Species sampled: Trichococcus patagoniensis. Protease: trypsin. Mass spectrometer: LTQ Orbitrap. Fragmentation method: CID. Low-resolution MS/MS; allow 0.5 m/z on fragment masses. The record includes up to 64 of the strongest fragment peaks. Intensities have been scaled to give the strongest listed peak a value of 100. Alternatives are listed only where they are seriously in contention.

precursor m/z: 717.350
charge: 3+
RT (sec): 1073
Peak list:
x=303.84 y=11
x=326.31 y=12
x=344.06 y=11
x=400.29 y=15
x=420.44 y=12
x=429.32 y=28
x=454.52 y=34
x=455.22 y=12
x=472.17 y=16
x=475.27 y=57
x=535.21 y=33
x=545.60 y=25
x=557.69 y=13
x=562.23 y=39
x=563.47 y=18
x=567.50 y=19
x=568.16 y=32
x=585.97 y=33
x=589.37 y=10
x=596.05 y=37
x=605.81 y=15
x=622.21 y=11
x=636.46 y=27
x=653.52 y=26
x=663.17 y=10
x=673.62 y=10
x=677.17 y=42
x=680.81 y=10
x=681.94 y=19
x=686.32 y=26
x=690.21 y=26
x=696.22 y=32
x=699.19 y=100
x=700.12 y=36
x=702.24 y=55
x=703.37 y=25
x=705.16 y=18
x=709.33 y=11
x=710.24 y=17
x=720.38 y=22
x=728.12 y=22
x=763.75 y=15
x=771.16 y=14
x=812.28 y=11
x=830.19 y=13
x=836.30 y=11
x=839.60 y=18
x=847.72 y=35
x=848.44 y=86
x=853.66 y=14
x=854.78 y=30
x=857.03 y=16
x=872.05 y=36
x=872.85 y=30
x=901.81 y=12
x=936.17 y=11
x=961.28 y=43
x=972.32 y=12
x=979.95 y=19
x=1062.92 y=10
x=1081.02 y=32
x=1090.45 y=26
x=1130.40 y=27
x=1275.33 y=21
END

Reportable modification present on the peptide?
Yes. Reportable: oxidation on M4.

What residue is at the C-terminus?
Arginine (R).

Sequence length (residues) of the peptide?
Residue count: 20.

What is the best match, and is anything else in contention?
EIYM[Oxidation]AAKNSGPDPSSNPSLR [99%]

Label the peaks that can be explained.
| m/z | ion |
|---|---|
| 429.32 | y(8)(2+) |
| 455.22 | y(4)-17 |
| 472.17 | y(4) |
| 535.21 | y(10)(2+) or b(4)-18 |
| 696.22 | b(13)(2+) |
| 763.75 | y(15)(2+) |
| 972.32 | y(9) |

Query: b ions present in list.
b13.

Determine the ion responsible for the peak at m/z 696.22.
m/z 696.22 is b(13)(2+): the first 13 residues (EIYMAAKNSGPDP), charge 2+.

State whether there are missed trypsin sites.
1 (after K7).